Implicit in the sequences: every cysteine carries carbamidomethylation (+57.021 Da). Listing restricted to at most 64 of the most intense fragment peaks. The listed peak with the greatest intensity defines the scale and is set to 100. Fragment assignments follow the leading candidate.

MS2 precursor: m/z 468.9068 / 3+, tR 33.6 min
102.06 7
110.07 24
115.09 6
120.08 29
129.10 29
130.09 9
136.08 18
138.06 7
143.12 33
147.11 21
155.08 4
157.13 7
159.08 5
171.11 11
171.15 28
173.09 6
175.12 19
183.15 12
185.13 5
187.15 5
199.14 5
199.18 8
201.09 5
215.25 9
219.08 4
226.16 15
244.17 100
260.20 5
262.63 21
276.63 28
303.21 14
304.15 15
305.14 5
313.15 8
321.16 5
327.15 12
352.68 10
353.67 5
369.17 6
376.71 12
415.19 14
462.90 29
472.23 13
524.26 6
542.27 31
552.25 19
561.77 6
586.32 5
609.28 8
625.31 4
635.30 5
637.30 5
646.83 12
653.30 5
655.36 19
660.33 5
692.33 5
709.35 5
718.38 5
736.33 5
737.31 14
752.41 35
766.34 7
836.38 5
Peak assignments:
y1 +R 175.12
y4 +GFY 542.27
y5 +L 655.36
y6 +P 752.41
y6++ 376.71
b3 +REE 415.19
b4 +H 552.25
b4++ 276.63
b5 +T 653.30
b5++ 327.15
y2-NH3 321.16
b5-H2O 635.30
a4 524.26
a5 625.31
prec-H2O+++ 462.90
immonium E 102.06
immonium H 110.07
immonium F 120.08
immonium Y 136.08
Match: REEHTPLGFYR
Certainty: almost certain
Formula: C63H93N19O18 | Calculated monoisotopic mass: 1403.6946 Da | Matched intensity: 38% | Source protein: bleomycin hydrolase (Esi_0053_0069, D8LPS2) | Protein positions: 257-267 | Species: Ectocarpus siliculosus

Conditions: Sample source (organism): Ectocarpus siliculosus. Sample conditions: strain: Ec32; material: histones from isolated nuclei; extract: acid-extracted histones, SDS-PAGE gel band, protease digest. Proteins were cut into peptides with trypsin. Run on Q Exactive HF-X, fragmented with HCD.